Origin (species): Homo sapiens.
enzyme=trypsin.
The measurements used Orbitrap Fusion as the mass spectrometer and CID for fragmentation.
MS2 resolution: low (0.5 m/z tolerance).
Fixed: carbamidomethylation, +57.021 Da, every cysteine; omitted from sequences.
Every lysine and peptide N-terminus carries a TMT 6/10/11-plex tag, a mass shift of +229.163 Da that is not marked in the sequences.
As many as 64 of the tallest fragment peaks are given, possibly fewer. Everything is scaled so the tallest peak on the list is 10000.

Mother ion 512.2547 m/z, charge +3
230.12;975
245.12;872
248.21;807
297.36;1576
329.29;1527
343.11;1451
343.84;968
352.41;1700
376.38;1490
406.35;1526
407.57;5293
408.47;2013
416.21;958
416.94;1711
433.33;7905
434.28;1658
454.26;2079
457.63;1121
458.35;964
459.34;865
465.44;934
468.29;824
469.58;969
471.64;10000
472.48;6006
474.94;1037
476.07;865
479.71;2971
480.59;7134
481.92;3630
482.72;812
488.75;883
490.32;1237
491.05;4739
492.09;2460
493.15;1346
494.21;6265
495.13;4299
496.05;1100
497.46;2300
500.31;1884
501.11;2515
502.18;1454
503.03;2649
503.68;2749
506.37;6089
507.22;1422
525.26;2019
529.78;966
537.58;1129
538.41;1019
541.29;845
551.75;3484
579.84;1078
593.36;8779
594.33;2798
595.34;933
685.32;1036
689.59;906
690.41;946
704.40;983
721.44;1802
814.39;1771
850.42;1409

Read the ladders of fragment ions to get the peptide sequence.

The precursor at m/z 512.2547 with charge 3+ has a neutral mass of 1533.742 Da.

y ladder from the C-terminus, baseline water + proton = 19.018:
y1 376.38: +357.36 = K(+229.16)
y2 433.33: +56.95 = G
y3 593.36: +160.03 = C(+57.02)
y4 721.44: +128.08 = Q
y5 850.42: +128.98 = E
From: last y ion; to: whole peptide (MH+); difference: 684.33 = a gap that this step does not resolve

b series, N-terminal residue first, counted from a proton (1.007):
b2 454.26: +453.25 = possibly H + S, after taking off the terminal +229.16 (order not shown)
b3 525.26: +71.00 = A
b4 685.32: +160.06 = C(+57.02)
b5 814.39: +129.07 = E

Partial sequence: <453.25>ACEQCGK.

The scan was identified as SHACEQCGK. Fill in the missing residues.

453.25: (+229.16)-SH, 453.254 by calculation
The whole peptide comes to 1533.743 Da, against 1533.742 measured.

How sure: very strong, 99%
Fragment assignments: 297.36 (y3++); 343.11 (b4++); 376.38 (y1); 433.33 (y2); 434.28 (y2 isotope); 454.26 (b2); 471.64 (b6++); 525.26 (b3); 541.29 (y7++); 551.75 (b7++); 593.36 (y3); 594.33 (y3 isotope); 685.32 (b4); 721.44 (y4); 814.39 (b5); 850.42 (y5)